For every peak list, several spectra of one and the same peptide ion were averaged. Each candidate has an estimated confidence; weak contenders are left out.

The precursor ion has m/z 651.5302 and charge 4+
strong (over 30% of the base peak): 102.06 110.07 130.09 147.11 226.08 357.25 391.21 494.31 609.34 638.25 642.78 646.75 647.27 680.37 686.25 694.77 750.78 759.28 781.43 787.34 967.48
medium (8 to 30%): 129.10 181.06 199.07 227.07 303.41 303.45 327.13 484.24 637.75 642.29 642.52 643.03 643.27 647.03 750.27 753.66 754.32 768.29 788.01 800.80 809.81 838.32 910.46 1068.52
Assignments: 102.06 -> a1, 110.07 -> immonium H, 129.10 -> y1-18, 130.09 -> y1-17, 147.11 -> y1, 226.08 -> b2-18, 227.07 -> b2-17, 327.13 -> b3-18, 357.25 -> y3, 391.21 -> y7^2+, 484.24 -> y9^2+, 494.31 -> y4, 609.34 -> y5, 637.75 -> b12-18^2+, 638.25 -> b12-18^2+ iso1, 646.75 -> b12^2+, 647.03 -> p-18^4+, 647.27 -> p-17^4+, 680.37 -> y6, 694.77 -> b13-18^2+, 753.66 -> y21^3+, 759.28 -> b14-18^2+, 768.29 -> b14^2+, 781.43 -> y7, 787.34 -> y22^3+, 809.81 -> b15-18^2+, 838.32 -> b16-18^2+, 910.46 -> y8, 967.48 -> y9, 1068.52 -> y10
Likeliest peptide: ENTGGN[Deamidated]QHHNSDNETGETADHPIK (weak, 45%); alternatively ENTGGNQHHN[Deamidated]SDNETGETADHPIK (weak, 40%); alternatively ENTGGNQHHNSDN[Deamidated]ETGETADHPIK (very weak, 10%)
Positional isomers that this scan does not fully resolve.

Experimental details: The origin of the sample is Escherichia coli. The fragments were produced by HCD.